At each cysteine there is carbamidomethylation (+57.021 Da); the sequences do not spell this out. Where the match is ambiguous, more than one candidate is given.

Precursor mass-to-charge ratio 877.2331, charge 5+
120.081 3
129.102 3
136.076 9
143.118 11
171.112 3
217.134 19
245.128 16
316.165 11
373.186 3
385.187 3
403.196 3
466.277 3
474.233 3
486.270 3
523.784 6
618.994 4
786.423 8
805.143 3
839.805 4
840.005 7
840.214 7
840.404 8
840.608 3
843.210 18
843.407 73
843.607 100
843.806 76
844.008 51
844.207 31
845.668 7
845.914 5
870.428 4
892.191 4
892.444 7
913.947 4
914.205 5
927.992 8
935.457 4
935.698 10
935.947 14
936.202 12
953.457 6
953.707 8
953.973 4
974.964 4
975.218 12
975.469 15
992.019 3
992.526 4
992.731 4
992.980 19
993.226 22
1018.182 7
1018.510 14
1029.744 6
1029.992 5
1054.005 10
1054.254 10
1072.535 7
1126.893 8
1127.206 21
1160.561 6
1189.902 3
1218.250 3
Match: GIPFASASSSVYYGSYSRPYGSDKPWPSLLDKEREESLR - 60%
Neutral mass: 4381.129 Da
Matched peaks: 120.081 [Imm-F], 136.076 [Imm-Y], 143.118 [a2], 171.112 [b2], 486.270 [b5], 523.784 [y8(2+)], 618.994 [y15(3+)], 786.423 [y13(2+)], 843.210 [y37(5+)], 843.407 [b24(3+)], 927.992 [y15(2+)], 992.019 [y16(2+)], 992.526 [y16(2+) iso1], 1018.182 [y26(3+)], 1018.510 [y26(3+) iso1], 1072.535 [y27(3+)], 1126.893 [y28(3+)]

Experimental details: Taxonomy: Homo sapiens. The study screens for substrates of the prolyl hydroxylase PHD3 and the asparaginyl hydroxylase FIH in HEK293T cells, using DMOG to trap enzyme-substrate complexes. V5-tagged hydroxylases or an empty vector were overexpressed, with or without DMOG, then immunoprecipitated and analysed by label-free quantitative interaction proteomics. Sample details: strain: HEK293T; medium: DMEM with 10% fetal calf serum and 2 mM glutamine; method: Q Exactive, HCD, label-free. Proteolytic enzyme: trypsin. The fragmentation method was HCD.